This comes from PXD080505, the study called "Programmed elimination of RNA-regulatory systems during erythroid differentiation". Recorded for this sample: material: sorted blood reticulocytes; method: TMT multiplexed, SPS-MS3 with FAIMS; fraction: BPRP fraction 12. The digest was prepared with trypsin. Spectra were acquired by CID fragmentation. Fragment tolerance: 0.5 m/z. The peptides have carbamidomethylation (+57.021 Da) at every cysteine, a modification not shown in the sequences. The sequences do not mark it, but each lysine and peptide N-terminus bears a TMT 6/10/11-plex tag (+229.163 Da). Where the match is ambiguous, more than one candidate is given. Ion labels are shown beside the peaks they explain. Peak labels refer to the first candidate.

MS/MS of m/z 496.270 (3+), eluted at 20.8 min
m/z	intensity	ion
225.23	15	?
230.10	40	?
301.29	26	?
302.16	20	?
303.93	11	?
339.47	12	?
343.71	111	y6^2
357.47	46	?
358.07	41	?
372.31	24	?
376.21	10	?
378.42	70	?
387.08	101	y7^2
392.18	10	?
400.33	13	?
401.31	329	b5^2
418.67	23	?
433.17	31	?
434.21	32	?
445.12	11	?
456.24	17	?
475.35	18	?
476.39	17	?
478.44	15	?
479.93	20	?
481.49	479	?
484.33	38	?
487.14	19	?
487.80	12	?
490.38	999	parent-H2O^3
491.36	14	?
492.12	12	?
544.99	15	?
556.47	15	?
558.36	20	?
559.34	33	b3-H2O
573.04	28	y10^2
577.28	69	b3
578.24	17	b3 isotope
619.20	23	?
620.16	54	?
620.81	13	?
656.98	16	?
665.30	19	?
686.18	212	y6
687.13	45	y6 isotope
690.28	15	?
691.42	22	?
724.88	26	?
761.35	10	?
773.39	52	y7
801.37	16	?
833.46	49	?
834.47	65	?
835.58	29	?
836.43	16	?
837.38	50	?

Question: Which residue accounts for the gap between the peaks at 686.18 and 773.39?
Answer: The step is 87.21; serine (S) has residue mass 87.03 and matches it.

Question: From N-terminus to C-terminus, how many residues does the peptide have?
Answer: It contains 11 residues.

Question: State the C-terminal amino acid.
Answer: R = arginine.

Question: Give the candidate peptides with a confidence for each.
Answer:
1. LSFHSPSAQQR: 85%
2. anything else: 15%

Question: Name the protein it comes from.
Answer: Kinesin family member 13B (Kif13b, A0A286YCV9, Mus musculus), residues 657 to 667.

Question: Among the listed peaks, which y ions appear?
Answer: y6, y7 and y10.